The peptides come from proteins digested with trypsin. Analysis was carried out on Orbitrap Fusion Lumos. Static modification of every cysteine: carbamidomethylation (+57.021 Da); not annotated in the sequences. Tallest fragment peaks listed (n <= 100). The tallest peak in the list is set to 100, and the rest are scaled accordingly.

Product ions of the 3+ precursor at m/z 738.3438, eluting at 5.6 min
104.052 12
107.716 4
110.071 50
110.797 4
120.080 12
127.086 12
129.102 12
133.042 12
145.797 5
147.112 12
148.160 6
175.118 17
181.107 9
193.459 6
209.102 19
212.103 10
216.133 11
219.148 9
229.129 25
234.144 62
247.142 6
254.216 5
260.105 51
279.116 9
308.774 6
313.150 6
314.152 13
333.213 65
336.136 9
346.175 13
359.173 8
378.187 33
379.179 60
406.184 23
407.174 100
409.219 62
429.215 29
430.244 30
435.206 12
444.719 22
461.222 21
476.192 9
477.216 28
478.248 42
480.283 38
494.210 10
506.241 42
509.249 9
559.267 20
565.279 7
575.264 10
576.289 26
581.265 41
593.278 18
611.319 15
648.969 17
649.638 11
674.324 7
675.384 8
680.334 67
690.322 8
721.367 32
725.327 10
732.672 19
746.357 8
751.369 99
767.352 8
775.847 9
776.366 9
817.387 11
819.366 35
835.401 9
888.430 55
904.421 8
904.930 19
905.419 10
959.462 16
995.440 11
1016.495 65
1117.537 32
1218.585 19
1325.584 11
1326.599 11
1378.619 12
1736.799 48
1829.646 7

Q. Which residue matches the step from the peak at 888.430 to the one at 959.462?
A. The spacing of 71.032 matches alanine (A), whose residue mass is 71.037.

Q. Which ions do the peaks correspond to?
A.
- 110.071: imm(H)
- 120.080: imm(F)
- 127.086: a2
- 133.042: imm(C(cam))
- 175.118: y1
- 181.107: internal HA-CO
- 209.102: internal HA
- 212.103: internal PN
- 378.187: a4
- 406.184: b4
- 409.219: y3
- 444.719: y8 2+
- 477.216: b5
- 506.241: y4-H2O
- 559.267: y11 2+
- 576.289: b6
- 581.265: y5
- 648.969: y19 3+
- 680.334: y6
- 725.327: y14 2+
- 732.672: parent-NH3 3+
- 746.357: b8-H2O
- 751.369: y7
- 767.352: b16 2+
- 775.847: y15 2+
- 817.387: b9-H2O
- 819.366: y16 2+
- 835.401: b9
- 888.430: y8
- 904.421: y18 2+
- 959.462: y9
- 995.440: b10
- 1016.495: y10
- 1117.537: y11
- 1218.585: y12
- 1325.584: b14
- 1378.619: y13
- 1736.799: y17

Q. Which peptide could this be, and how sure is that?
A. GPNHAVSTACTTGAHAVGDSFR
Assignment confidence: almost certain